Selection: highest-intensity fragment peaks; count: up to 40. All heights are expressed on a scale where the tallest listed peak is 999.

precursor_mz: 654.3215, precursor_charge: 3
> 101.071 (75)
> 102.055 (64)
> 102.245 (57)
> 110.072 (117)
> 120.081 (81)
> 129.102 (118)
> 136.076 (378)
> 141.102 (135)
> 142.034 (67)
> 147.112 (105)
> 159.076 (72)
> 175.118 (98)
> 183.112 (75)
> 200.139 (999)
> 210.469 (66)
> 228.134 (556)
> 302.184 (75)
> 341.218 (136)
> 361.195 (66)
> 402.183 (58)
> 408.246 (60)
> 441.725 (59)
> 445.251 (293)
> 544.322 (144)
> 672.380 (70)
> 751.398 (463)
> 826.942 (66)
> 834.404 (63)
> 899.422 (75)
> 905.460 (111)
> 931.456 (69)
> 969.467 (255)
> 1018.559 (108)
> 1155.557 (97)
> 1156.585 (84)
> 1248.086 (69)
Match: TGVYFHTPEQEQVAQAR (prob. 90%)
Mods: none
Share of listed intensity explained: 27%
Bond coverage: 6 of 16
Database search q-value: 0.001
Source protein: peptide-methionine (S)-S-oxide reductase (PTTT1_LOCUS8420, A0A8J9S1A9)
Organism: Phaeodactylum tricornutum
Measured neutral mass: 1959.943 Da
Stretches of unproven order: T1-G2, V3-T7, P8-E11, A14-A16
Peaks accounted for: 101.07 imm. Q; 102.06 imm. E; 110.07 imm. H; 120.08 imm. F; 136.08 imm. Y; 159.08 b2+; 175.12 y1+; 445.25 y4+; 544.32 y5+; 672.38 y6+; 1155.56 y10+

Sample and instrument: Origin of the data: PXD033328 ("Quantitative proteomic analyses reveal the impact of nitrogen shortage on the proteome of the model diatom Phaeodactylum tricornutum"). The sample is from Phaeodactylum tricornutum. Peptides were produced with trypsin as the protease. MS/MS on Q Exactive HF, fragmentation by HCD.